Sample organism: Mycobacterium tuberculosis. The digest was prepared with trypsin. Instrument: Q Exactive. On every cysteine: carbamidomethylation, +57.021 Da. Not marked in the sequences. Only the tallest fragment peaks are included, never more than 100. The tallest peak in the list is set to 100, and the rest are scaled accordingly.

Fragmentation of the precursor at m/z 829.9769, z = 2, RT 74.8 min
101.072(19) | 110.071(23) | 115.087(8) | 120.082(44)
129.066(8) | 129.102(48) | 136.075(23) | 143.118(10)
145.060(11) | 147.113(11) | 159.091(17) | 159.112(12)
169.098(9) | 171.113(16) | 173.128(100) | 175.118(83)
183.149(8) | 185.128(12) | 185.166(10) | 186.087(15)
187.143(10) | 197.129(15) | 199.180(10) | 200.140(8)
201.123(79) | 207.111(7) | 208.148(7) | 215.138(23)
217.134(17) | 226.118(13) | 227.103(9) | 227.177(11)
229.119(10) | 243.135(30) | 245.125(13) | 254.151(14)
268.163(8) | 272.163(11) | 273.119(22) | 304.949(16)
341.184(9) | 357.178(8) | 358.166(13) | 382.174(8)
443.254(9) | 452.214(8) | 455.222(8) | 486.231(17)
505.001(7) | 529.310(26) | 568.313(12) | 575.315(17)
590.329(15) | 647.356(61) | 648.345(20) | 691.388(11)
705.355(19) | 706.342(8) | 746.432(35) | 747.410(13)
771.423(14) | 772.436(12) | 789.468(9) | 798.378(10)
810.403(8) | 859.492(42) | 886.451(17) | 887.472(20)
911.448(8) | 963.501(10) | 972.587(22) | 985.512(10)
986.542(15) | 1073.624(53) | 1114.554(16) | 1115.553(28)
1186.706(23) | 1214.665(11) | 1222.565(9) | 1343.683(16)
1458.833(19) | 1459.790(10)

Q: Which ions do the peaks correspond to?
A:
a2: 173.128
y1: 175.118
b2: 201.123
y5: 647.356
y9: 1073.624
imm. F: 120.082
y7: 859.492
y6: 746.432
y10: 1186.706
y8: 972.587
y2-NH3: 273.119
y13: 1458.833
imm. Q: 101.072
b6-H2O: 568.313
b5-H2O: 455.222

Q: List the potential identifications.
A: TVSGQLTLLVPFIDR
ID confidence: 99%

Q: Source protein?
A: Uncharacterized protein Rv1488 (Rv1488, P9WPR9), residues 46 to 60.

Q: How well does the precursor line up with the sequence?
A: m/z calculated: 829.9774. Resulting error: -0.6 ppm.

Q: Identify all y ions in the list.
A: y1, y5, y6, y7, y8, y9, y10 and y13.

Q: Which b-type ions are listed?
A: b2.